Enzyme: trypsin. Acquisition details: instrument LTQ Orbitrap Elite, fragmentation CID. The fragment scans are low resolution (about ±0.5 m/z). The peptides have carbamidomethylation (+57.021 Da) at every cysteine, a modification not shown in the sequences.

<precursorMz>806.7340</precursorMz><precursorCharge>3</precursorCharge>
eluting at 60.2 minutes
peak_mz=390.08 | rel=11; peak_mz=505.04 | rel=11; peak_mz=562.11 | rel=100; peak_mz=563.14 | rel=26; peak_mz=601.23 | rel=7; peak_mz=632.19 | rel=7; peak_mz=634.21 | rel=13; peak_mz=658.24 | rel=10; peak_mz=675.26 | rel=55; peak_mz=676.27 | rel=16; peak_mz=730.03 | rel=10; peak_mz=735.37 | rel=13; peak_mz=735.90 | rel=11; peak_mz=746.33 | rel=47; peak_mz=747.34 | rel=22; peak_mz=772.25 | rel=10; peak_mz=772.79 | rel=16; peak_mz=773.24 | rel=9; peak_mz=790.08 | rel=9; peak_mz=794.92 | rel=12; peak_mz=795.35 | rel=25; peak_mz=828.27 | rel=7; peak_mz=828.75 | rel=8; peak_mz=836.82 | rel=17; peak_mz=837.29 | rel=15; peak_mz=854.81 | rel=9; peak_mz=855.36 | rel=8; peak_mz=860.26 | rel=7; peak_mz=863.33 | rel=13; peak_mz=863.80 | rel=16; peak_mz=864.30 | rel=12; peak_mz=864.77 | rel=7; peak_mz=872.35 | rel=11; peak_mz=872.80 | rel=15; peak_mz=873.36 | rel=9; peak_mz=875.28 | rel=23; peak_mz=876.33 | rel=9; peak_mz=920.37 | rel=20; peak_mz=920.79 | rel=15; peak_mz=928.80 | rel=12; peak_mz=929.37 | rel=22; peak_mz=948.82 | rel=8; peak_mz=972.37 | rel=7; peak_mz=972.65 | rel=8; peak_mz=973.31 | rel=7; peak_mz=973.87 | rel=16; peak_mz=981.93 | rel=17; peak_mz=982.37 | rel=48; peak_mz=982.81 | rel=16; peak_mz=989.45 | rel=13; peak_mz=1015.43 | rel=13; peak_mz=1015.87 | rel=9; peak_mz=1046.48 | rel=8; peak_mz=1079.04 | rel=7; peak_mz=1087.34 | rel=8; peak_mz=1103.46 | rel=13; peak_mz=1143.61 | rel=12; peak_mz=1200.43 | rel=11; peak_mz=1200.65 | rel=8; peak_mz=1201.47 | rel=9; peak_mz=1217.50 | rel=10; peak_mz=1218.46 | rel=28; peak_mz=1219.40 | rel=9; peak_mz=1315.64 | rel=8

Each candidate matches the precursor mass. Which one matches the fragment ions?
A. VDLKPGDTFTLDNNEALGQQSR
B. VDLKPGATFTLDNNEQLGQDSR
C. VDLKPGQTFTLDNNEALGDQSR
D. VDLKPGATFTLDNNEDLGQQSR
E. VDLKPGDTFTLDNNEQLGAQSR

C, namely VDLKPGQTFTLDNNEALGDQSR. b and y ion matches: 6 for A, 10 for B, 23 for C, 7 for D and 6 for E.

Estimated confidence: 99%
Peak annotations:
| m/z | ion |
|---|---|
| 390.08 | y(3) |
| 505.04 | y(4) |
| 562.11 | y(5) |
| 675.26 | y(6) |
| 746.33 | y(7) |
| 875.28 | y(8) |
| 989.45 | y(9) |
| 1103.46 | y(10) |
| 1218.46 | y(11) |
| 982.37 | y(18)²⁺ |
| 1046.48 | y(19)²⁺ |
| 1200.65 | b(11) |
| 1315.64 | b(12) |
| 772.79 | b(14)²⁺ |
| 836.82 | b(15)²⁺ |
| 872.35 | b(16)²⁺ |
| 929.37 | b(17)²⁺ |
| 1015.43 | b(19)²⁺ |
| 1079.04 | b(20)²⁺ |
| 972.37 | y(9)-NH3 |
| 863.33 | b(16)-H2O²⁺ |
| 658.24 | b(12)²⁺ or y(6)-NH3 |
| 563.14 | y(5) 13C |
| 676.27 | y(6) 13C |
| 747.34 | y(7) 13C |
| 876.33 | y(8) 13C |
| 1219.40 | y(11) 13C |